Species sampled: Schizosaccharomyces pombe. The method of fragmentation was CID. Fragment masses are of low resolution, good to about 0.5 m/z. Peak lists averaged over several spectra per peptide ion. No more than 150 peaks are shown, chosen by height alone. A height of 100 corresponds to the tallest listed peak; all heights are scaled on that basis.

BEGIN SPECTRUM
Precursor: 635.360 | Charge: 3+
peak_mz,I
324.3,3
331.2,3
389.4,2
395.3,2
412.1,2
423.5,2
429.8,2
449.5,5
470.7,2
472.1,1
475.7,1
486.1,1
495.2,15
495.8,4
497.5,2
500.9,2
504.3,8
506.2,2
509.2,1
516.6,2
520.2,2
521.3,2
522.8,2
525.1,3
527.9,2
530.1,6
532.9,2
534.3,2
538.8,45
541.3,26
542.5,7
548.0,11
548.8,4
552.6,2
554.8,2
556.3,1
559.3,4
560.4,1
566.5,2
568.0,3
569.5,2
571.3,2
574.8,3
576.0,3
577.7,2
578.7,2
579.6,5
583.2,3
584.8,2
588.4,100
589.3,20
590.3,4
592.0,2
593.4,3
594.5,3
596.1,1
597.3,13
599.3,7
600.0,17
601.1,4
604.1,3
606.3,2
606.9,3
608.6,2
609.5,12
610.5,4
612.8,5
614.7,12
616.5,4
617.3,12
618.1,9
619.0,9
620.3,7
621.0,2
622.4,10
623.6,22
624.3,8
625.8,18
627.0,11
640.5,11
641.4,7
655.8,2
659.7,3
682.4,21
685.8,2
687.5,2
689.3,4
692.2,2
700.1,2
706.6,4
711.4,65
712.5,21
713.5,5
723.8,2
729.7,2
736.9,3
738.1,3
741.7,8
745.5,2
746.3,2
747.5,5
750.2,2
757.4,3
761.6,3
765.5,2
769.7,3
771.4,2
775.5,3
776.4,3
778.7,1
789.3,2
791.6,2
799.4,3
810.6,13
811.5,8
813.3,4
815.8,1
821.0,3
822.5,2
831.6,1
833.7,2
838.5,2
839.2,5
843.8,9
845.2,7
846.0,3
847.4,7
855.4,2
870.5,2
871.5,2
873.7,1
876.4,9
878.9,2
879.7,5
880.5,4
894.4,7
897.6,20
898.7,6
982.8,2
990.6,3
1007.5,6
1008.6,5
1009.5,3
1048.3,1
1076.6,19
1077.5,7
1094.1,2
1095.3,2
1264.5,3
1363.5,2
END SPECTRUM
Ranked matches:
  NPPPNWSTISVAVPILAK (high, 99%)
Modified residues: none
Protein match: Importin subunit alpha-2 (imp1, O94374)
Species: Schizosaccharomyces pombe
Residues whose order the peaks leave open: N1-N5, S7-T8, P14-I15, A17-K18
Matched peaks:
m/z 331.2: y3
m/z 541.3: y5
m/z 640.5: y6
m/z 711.4: y7
m/z 810.6: y8
m/z 897.6: y9
m/z 600.0: y12 2+
m/z 520.2: b5
m/z 894.4: b8
m/z 1007.5: b9
m/z 504.3: b9 2+
m/z 597.3: b11 2+
m/z 682.4: b13 2+
m/z 843.8: b16 2+
m/z 622.4: y6-H2O
m/z 689.3: b6-NH3
m/z 776.4: b7-NH3
m/z 876.4: b8-H2O
m/z 495.2: b9-H2O 2+
m/z 1076.6: b10-H2O
m/z 538.8: b10-H2O 2+
m/z 588.4: b11-H2O 2+
m/z 624.3: b12-H2O 2+ or b12-NH3 2+
m/z 712.5: y7 isotope
m/z 811.5: y8 isotope
m/z 898.7: y9 isotope
m/z 1008.6: b9 isotope